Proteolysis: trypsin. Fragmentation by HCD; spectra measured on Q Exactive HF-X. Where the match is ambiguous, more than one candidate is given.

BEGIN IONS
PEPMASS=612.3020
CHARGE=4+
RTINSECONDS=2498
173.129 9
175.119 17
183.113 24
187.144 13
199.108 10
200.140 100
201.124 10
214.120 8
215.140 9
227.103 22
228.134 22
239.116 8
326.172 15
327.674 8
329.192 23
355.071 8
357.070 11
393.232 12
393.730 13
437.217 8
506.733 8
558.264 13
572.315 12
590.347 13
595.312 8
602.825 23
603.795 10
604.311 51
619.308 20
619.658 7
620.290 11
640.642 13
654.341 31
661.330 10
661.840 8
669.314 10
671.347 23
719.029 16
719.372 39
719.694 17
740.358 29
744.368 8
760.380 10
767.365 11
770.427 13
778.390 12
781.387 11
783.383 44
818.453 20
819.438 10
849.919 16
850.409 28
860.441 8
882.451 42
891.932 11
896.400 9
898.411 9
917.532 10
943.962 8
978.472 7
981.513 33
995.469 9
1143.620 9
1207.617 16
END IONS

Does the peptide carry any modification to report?
Yes. Present: oxidation on M9 and oxidation on M18.

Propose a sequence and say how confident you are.
NLDALHGEM[Oxidation]KNPEVVEGM[Oxidation]FRK
Estimated confidence: very high

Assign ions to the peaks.
200.140 is a2; 604.311 is y10++; 783.383 is y6; 882.451 is y7; 981.513 is y8; 654.341 is y5; 740.358 is y19+++; 850.409 is b8; 227.103 is int. PE; 228.134 is b2; 818.453 is y7-CH4SO; 1207.617 is y10; 326.172 is int. PEV; 640.642 is y16+++; 572.315 is y10-CH4SO++; 891.932 is y15++; 767.365 is b20+++; 620.290 is b11++; 661.330 is y11++; 199.108 is int. PE-CO; 1143.620 is y10-CH4SO; 595.312 is y10-H2O++; 327.674 is y5++; 437.217 is int. DALH

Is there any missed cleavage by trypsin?
Number missed: 2, directly after K10 and R20.

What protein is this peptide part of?
EF-hand domain-containing protein (Esi_0178_0041, D7FNB9), residues 177 to 197.

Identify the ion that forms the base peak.
m/z: 200.140 | Ion: a2 | Description: the first 2 residues (NL), charge 1+, minus CO

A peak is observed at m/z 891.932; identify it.
That peak, m/z 891.932, is y15++: the last 15 residues (GEMKNPEVVEGMFRK), charge 2+.